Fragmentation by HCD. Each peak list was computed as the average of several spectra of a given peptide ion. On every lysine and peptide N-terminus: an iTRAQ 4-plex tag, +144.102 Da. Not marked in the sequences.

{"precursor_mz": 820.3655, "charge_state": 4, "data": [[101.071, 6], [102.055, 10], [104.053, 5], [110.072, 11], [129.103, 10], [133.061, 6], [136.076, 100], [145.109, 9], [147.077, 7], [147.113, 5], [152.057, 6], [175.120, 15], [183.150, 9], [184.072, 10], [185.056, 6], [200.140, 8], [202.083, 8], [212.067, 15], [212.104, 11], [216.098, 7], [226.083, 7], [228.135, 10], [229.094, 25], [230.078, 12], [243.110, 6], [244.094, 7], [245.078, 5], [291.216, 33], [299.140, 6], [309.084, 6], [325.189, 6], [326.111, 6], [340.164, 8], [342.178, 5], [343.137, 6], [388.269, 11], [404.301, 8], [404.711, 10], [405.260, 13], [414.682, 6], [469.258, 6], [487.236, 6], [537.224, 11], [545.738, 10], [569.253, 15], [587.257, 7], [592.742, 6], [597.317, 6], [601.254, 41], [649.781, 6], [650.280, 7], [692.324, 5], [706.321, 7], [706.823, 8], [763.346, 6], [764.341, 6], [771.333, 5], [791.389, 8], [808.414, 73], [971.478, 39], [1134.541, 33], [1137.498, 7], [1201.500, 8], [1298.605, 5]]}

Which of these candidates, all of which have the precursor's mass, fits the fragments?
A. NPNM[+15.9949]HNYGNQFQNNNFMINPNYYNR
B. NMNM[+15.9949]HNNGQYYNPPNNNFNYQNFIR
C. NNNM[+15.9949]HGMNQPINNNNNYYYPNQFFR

The answer is C.

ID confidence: 0.95
Peak labels: 101.071 imm(Q), 104.053 imm(M), 110.072 imm(H), 136.076 imm(Y), 145.109 tag ion, 175.120 y1, 200.140 IN-CO internal, 212.104 PN internal, 228.135 IN internal, 229.094 NN internal, 243.110 NQ internal, 325.189 PIN internal, 340.164 NQP internal, 342.178 INN internal, 343.137 NNN internal, 404.711 y6²⁺, 414.682 b6²⁺, 469.258 y3, 487.236 b3, 537.224 b8²⁺, 587.257 YYYP internal, 592.742 b9-NH3²⁺, 597.317 y4, 601.254 b9²⁺, 649.781 b10²⁺, 650.280 b10²⁺ M+1, 706.321 b11²⁺, 706.823 b11²⁺ M+1, 763.346 b12²⁺, 771.333 b5, 791.389 y6-NH3, 808.414 y6, 971.478 y7, 1134.541 y8, 1137.498 b9-CH4SO, 1201.500 b9